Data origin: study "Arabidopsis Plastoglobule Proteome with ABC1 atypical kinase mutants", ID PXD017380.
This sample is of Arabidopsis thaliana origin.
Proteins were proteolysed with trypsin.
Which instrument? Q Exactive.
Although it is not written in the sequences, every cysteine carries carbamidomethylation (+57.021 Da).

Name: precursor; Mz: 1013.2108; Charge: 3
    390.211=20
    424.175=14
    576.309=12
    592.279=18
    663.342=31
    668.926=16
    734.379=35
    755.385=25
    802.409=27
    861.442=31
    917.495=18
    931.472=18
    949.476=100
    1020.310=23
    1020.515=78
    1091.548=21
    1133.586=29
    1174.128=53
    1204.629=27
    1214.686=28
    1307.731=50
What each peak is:
390.211,y(3)+
576.309,y(5)+
663.342,y(6)+
734.379,y(7)+
949.476,y(9)+
1020.515,y(10)+
1133.586,y(11)+
1204.629,y(12)+
1174.128,y(23)++
1307.731,y(26)++
424.175,b(4)+
592.279,b(6)+
917.495,b(18)++
931.472,y(9)-H2O+
802.409,b(16)-H2O++
Call: [Gln->pyro-Glu]-QPQSPAVSATESRVSLVLALASQASSVSQR [90%]
Molecular formula: C128H217N39O46; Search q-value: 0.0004; Residues whose order the peaks leave open: Q1-S4, P5-A6, S8-L18, S22-Q23, S26-V27, S28-R30